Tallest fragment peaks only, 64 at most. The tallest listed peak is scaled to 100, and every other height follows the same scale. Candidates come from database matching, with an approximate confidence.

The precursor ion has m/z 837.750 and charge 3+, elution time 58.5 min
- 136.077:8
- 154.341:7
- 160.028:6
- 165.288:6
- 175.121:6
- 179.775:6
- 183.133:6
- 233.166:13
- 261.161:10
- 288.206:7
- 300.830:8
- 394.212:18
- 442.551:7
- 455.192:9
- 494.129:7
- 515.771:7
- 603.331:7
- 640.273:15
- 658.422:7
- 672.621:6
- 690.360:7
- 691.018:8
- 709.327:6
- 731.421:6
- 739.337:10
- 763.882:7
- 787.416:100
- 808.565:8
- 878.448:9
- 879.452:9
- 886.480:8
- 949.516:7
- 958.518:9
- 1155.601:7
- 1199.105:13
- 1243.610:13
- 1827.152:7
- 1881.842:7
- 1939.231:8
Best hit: IFISNTFYPGQGDNAVPSWELR
Est. probability: 0.90
Chemical formula: C116H167N29O34
Matched intensity: 50%
Backbone bonds with an ion: 8 of 21
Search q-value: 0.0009
From protein: Brahma-associated protein of 60 kDa isoform X1 (LOC113508807, A0A7E5X4V9)
Residues: 223-244
Neutral mass: 2510.228 Da
Fragment assignments: 175.12 (y1+), 288.21 (y2+), 603.33 (y4+), 690.36 (y5+), 787.42 (y6+), 394.21 (y6++), 886.48 (y7+), 1243.61 (y11+), 261.16 (b2+), 233.17 (a2+), 455.19 (internal-PGQGD), 136.08 (Imm-Y)

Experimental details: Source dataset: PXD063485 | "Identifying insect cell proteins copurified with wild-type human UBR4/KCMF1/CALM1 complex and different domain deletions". Sample organism: Trichoplusia ni. Sample details: strain: High Five cells; material: purified recombinant human UBR4/KCMF1/CALM1 complex with copurified insect proteins; extract: HisTrap affinity and size-exclusion purification. Digested with trypsin. Precursors were fragmented using HCD; instrument: Orbitrap Exploris 480.